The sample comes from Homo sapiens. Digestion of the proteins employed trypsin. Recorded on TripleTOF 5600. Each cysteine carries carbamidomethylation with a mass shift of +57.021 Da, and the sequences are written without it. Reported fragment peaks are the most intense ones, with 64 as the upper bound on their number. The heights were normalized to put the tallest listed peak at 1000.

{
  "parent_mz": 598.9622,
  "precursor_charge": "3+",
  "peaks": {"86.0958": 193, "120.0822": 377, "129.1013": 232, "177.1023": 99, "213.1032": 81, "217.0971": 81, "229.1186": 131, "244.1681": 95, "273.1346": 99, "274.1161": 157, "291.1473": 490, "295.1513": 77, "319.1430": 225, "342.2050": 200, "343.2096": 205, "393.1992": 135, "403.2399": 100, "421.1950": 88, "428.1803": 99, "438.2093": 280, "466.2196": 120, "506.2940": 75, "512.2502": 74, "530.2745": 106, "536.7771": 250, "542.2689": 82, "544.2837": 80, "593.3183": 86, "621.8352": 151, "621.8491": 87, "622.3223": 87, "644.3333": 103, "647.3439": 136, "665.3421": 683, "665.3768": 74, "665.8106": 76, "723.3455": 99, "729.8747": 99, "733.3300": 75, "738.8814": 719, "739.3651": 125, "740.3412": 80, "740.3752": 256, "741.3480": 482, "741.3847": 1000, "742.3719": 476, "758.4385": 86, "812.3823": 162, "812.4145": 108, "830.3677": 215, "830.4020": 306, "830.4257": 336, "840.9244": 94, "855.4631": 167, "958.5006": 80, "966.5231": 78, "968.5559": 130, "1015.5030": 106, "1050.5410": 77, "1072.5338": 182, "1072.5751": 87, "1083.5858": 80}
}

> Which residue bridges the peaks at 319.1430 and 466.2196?
The peaks are 147.0766 apart, matching phenylalanine (F) with residue mass 147.0684.

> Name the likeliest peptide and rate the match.
  GGGFFSGLGGKPSQDAANK: 0.99

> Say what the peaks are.
86.0958 (Imm-L/I) | 120.0822 (Imm-F) | 129.1013 (y1-18) | 291.1473 (a4) | 319.1430 (b4) | 403.2399 (y4) | 428.1803 (internal PSQD) | 466.2196 (b5) | 536.7771 (y11^2) | 593.3183 (y12^2) | 621.8352 (y13^2) | 665.3421 (y14^2) | 723.3455 (b8) | 729.8747 (y15-18^2) | 738.8814 (y15^2) | 812.3823 (y8-18) | 812.4145 (y16^2) | 830.4020 (y8) | 840.9244 (y17^2) | 958.5006 (y9) | 1015.5030 (y10) | 1072.5338 (y11)

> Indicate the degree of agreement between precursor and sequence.
The theoretical m/z is 598.9638, which gives an error of -2.7 ppm.